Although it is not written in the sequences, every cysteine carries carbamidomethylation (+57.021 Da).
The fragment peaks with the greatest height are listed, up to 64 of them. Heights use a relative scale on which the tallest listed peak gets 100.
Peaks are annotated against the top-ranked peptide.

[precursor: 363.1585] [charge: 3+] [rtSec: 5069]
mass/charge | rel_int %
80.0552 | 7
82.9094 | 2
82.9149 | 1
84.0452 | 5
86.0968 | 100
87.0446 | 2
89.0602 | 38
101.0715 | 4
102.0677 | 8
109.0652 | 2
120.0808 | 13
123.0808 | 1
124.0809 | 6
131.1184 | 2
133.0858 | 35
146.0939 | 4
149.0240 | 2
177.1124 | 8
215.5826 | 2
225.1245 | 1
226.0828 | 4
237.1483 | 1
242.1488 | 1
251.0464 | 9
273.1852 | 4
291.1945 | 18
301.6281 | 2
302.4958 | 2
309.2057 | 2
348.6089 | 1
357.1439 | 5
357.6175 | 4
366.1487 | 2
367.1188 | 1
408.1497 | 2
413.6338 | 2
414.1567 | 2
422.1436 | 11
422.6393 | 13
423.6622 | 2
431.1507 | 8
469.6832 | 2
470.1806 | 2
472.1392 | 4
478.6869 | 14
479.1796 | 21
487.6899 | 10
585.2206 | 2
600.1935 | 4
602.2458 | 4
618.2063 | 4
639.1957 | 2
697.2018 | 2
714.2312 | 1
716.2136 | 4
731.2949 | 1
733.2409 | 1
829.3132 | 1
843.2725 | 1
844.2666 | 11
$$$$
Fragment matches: E-H2O immonium = 84.0452 | L/I immonium = 86.0968 | Q immonium = 101.0715 | F immonium = 120.0808 | b2-NH3 = 225.1245 | b2 = 242.1488 | y5 = 602.2458 | b5 = 639.1957 | y6 = 731.2949
Leading candidate: LQDEDLGFL + a calcium ion in place of two protons (+37.947 Da) (site open) 50%

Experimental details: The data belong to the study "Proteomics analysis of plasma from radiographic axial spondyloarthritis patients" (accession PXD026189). Species: Homo sapiens. Recorded for this sample: material: depleted plasma; treatment: adalimumab; clinical group: axial spondyloarthritis, non-responder. The digesting enzyme was trypsin. MS used: Q Exactive HF.